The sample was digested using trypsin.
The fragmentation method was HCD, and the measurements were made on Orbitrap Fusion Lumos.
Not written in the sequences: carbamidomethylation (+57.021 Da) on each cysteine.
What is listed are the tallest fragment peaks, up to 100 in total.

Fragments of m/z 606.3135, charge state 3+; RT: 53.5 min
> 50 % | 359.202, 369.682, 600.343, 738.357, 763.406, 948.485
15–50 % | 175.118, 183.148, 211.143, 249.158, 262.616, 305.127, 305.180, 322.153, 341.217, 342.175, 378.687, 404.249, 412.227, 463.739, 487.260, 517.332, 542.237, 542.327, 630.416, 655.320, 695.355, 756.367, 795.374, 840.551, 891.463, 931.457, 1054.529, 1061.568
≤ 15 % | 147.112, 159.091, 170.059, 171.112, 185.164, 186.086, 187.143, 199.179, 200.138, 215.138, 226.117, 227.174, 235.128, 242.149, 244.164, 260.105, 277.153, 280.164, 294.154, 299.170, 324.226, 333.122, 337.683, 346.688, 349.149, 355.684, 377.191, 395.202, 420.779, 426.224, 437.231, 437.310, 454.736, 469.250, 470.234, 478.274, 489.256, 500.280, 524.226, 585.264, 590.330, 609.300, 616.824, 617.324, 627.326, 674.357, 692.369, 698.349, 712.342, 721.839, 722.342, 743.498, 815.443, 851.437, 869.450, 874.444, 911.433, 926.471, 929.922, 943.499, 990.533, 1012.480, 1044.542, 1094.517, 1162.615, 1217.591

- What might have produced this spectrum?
  HGVTM[Oxidation]LTLGQYLQPSR
How sure: 0.99

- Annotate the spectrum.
  171.112 is LG internal | 175.118 is y1 | 186.086 is GQ internal | 187.143 is LT-28 internal | 215.138 is LT internal | 226.117 is QP internal | 235.128 is y4-18^2+ | 242.149 is LQ internal | 249.158 is YL-28 internal | 262.616 is b5-18^2+ | 277.153 is YL internal | 294.154 is b3 | 299.170 is LGQ internal | 342.175 is y3-17 | 349.149 is GQY internal | 359.202 is y3 | 369.682 is b7-18^2+ | 377.191 is b4-18 | 378.687 is b7^2+ | 395.202 is b4 | 426.224 is b8-18^2+ | 437.231 is y7-18^2+ | 454.736 is b9-18^2+ | 463.739 is b9^2+ | 469.250 is y4-18 | 470.234 is y4-17 | 487.260 is y4 | 524.226 is b5-18 | 542.237 is b5 | 600.343 is y5 | 609.300 is b11^2+ | 627.326 is a6 | 655.320 is b6 | 692.369 is b7-64 | 738.357 is b7-18 | 756.367 is b7 | 763.406 is y6 | 851.437 is b8-18 | 869.450 is b8 | 874.444 is y7-17 | 891.463 is y7 | 926.471 is b9 | 931.457 is y8-17 | 948.485 is y8 | 990.533 is b10-64 | 1044.542 is y9-17 | 1054.529 is b10 | 1061.568 is y9 | 1162.615 is y10 | 1217.591 is b11

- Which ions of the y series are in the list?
  y1, y3, y4, y5, y6, y7, y8, y9 and y10.

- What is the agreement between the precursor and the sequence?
  The deviation from the calculated m/z of 606.3173 is -6.3 ppm.

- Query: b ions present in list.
  b3, b4, b5, b6, b7, b8, b9, b10 and b11.

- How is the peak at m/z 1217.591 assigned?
  The ion observed at m/z 1217.591 is b11. It represents the first 11 residues (HGVTMLTLGQY), charge 1+.